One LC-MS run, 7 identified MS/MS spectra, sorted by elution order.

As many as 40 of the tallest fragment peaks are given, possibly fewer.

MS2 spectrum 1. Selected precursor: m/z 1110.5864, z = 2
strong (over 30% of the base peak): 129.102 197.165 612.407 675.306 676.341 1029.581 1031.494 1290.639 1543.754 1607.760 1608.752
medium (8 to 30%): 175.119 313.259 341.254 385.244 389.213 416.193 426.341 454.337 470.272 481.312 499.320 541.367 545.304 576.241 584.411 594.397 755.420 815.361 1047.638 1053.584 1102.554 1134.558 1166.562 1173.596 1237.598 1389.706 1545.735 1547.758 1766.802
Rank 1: KVIISAPSADAPM(+15.99)FVMGVNQK picked at isotope +1
Estimated probability: 85%
Also possible: something unlisted (15%)
Mods: oxidation on M13
Formula: C98H163N25O29S2
Theoretical neutral mass: 2218.1490 Da
Marked peaks: 389.213 is y3, 545.304 is y5, 676.341 is y6, 1166.562 is y10, 1237.598 is y11, 1607.760 is y15, 341.254 is b3, 454.337 is b4, 541.367 is b5, 612.407 is b6, 1053.584 is b11, 129.102 is y1-H2O, 470.272 is y4-H2O, 1543.754 is y15-CH4SO, 594.397 is b6-H2O, 313.259 is a3, 426.341 is a4, 584.411 is a6, 385.244 is internal IISA, 1608.752 is y15 13C

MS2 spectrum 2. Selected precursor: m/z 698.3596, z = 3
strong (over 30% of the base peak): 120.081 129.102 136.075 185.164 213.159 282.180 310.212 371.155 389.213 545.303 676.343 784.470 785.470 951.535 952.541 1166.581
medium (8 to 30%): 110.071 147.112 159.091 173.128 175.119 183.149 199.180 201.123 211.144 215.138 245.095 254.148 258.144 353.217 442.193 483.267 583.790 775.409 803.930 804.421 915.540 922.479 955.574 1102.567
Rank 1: VIISAPSADAPM(+15.99)FVMGVNQK picked at isotope +2
Estimated probability: 90%
Mods: oxidation on M12
Formula: C92H151N23O28S2
Theoretical neutral mass: 2090.0540 Da
Marked peaks: 147.112 is y1, 389.213 is y3, 545.303 is y5, 676.343 is y6, 775.409 is y7, 922.479 is y8, 583.790 is y10(2+), 213.159 is b2, 129.102 is y1-H2O, 258.144 is y2-NH3, 1102.567 is y10-CH4SO, 185.164 is a2, 173.128 is internal IS-CO, 201.123 is internal IS, 245.095 is internal PM(+15.99), 371.155 is internal PSAD, 442.193 is internal PSADA, 120.081 is Imm-F

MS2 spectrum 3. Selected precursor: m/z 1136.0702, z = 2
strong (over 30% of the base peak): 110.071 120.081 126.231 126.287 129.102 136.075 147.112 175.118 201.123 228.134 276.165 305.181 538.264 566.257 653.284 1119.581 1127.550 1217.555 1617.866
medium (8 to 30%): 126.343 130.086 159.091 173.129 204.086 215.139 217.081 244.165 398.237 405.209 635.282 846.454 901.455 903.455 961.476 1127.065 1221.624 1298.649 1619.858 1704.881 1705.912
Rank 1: VAEEHSPSIVFIDEIDAIGTK picked at isotope +1
Estimated probability: 90%
Mods: none
Formula: C101H160N24O35
Theoretical neutral mass: 2269.1478 Da
Marked peaks: 147.112 is y1, 305.181 is y3, 846.454 is y8, 961.476 is y9, 1221.624 is y11, 1617.866 is y15, 1704.881 is y16, 566.257 is b5, 653.284 is b6, 129.102 is y1-H2O, 130.086 is y1-NH3, 635.282 is b6-H2O, 1127.065 is precursor-NH3(2+), 110.071 is Imm-H, 120.081 is Imm-F

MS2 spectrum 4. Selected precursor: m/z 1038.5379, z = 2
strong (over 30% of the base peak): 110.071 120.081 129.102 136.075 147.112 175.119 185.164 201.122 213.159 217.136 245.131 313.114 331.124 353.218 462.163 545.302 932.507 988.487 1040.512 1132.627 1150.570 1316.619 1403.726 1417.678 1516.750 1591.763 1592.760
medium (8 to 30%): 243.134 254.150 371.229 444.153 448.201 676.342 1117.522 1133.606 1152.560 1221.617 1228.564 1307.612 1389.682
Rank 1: VIISAPSADAPMFVMGVNQK picked at isotope +1
Estimated probability: 90%
Mods: none
Formula: C92H151N23O27S2
Theoretical neutral mass: 2074.0591 Da
Marked peaks: 147.112 is y1, 545.302 is y5, 676.342 is y6, 1150.570 is y10, 1221.617 is y11, 1591.763 is y15, 213.159 is b2, 129.102 is y1-H2O, 185.164 is a2, 120.081 is Imm-F, 1592.760 is y15 13C

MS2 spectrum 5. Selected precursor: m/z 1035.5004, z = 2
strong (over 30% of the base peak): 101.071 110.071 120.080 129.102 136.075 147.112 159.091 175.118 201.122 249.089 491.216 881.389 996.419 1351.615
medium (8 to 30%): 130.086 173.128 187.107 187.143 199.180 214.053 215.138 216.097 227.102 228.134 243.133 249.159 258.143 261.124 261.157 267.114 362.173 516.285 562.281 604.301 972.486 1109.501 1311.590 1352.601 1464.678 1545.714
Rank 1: TM(+15.99)LELLNQLDGFDSGGDVK picked at isotope +2
Estimated probability: 99%
Mods: oxidation on M2
Formula: C88H142N22O33S
Theoretical neutral mass: 2066.9830 Da
Marked peaks: 147.112 is y1, 562.281 is y6, 881.389 is y9, 996.419 is y10, 1109.501 is y11, 1351.615 is y13, 1464.678 is y14, 249.089 is b2, 362.173 is b3, 491.216 is b4, 604.301 is b5, 129.102 is y1-H2O, 130.086 is y1-NH3, 101.071 is Imm-Q, 120.080 is Imm-F

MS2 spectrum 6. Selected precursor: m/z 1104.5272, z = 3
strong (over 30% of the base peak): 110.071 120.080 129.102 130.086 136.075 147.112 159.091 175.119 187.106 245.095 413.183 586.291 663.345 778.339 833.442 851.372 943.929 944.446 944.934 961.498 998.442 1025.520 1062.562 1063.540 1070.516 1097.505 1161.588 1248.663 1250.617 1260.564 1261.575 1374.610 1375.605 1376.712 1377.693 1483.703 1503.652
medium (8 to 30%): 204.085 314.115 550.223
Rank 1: VDAQNHWFVYNEPM(+15.99)SVQSVTQAVSNLAMK picked at isotope +2
Estimated probability: 85%
Also possible: something unlisted (15%)
Mods: oxidation on M14
Formula: C145H221N39O46S2
Theoretical neutral mass: 3308.5594 Da
Marked peaks: 147.112 is y1, 663.345 is y6, 833.442 is y8, 961.498 is y9, 1062.562 is y10, 1248.663 is y12, 1376.712 is y13, 851.372 is b7, 998.442 is b8, 1097.505 is b9, 1260.564 is b10, 1374.610 is b11, 1503.652 is b12, 129.102 is y1-H2O, 130.086 is y1-NH3, 187.106 is a2, 245.095 is internal PM(+15.99), 110.071 is Imm-H, 120.080 is Imm-F, 136.075 is Imm-Y, 159.091 is Imm-W, 1261.575 is b10 13C, 1375.605 is b11 13C

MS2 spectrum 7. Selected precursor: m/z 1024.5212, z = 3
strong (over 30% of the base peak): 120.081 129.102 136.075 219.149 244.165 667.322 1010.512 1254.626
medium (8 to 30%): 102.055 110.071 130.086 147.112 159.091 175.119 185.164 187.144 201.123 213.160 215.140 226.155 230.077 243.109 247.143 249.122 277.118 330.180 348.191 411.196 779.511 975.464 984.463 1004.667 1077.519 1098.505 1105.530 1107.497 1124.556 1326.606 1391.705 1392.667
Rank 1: VFTLAESLGGFESLVEHPWSMTHASIPK picked at isotope +1
Estimated probability: 90%
Mods: none
Formula: C141H212N34O41S
Theoretical neutral mass: 3069.5270 Da
Marked peaks: 147.112 is y1, 244.165 is y2, 1254.626 is y11, 1105.530 is y20(2+), 247.143 is b2, 348.191 is b3, 129.102 is y1-H2O, 130.086 is y1-NH3, 226.155 is y2-H2O, 330.180 is b3-H2O, 219.149 is a2, 185.164 is internal LV-CO, 187.144 is internal TL-CO, 201.123 is internal SL, 213.160 is internal LV, 215.140 is internal TL, 249.122 is internal FT, 277.118 is internal FE, 102.055 is Imm-E, 110.071 is Imm-H, 120.081 is Imm-F, 159.091 is Imm-W

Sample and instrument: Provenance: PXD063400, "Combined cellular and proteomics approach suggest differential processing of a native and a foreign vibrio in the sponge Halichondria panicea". This sample is of Halichondria panicea origin. The study compares how cells of the sponge Halichondria panicea respond to a native Vibrio isolate (Hal 281, from the sponge) and a foreign Vibrio isolate (NJ 1, from Nematostella vectensis). Whole sponges were incubated with either isolate or without added bacteria (seawater control) for 30 or 60 min, with 4 individuals per group. Dissociated sponge cell fractions were then analysed by label-free proteomics. Conditions of this sample: material: dissociated sponge cells. enzyme=trypsin. Instrument and fragmentation method: Q Exactive Plus, HCD.